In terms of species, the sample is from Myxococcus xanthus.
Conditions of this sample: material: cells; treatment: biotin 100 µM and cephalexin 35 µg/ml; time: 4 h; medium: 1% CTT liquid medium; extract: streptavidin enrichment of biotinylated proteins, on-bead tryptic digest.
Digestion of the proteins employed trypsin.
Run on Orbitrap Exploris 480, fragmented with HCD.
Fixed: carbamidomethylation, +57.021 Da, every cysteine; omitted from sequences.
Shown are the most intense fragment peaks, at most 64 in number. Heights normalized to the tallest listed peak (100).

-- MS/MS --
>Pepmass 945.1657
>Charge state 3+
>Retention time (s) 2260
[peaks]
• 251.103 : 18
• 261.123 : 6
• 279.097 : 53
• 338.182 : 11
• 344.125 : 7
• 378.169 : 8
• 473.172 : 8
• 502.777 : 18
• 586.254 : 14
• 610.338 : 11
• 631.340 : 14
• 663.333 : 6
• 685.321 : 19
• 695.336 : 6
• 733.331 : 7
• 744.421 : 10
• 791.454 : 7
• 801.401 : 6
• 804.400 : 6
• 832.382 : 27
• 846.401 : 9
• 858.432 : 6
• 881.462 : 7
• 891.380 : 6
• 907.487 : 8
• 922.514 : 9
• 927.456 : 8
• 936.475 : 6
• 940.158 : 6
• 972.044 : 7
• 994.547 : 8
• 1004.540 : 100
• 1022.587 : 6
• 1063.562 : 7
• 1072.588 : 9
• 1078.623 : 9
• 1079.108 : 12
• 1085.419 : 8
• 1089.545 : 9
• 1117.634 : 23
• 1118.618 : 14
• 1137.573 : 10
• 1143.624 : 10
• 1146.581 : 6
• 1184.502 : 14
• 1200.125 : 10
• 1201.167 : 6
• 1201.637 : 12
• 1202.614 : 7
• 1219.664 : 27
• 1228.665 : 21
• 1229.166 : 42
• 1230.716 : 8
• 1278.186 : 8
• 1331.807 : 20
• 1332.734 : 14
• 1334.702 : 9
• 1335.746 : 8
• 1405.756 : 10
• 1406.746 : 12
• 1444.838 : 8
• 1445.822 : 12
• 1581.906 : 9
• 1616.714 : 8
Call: YDVGNENVVYVHLTLLPYIGAAGEVK
Estimated probability: 0.99
PTMs: none
Calculated mass: 2832.4698 Da
Precursor mass error: +1.9 ppm
Matched intensity: 53%
Cleavages seen: 14 of 25
Protein: CTP synthase (pyrG, Q1DDB7)
Protein positions: 165-190
Organism: Myxococcus xanthus
Observed mass: 2832.475 Da
Labelled peaks:
| m/z | ion |
|---|---|
| 1004.540 | y10 |
| 279.097 | b2 |
| 1229.166 | y23^2+ isotope |
| 1219.664 | y23-H2O^2+ |
| 1117.634 | y11 |
| 1228.665 | y23^2+ |
| 502.777 | y10^2+ |
| 251.103 | a2 |
| 631.340 | y7 |
| 1201.637 | b22^2+ |
| 744.421 | y8 |
| 1078.623 | y20^2+ |
| 1581.906 | y15 |
| 922.514 | y17^2+ |
| 907.487 | y9 |
| 1230.716 | y12 |
| 1444.838 | y14 |
| 1278.186 | y24^2+ |
| 378.169 | b3 |
| 791.454 | y15^2+ |
| 972.044 | y18^2+ |
| 261.123 | internal-PY |
| 695.336 | b12^2+ |
| 891.380 | b8 |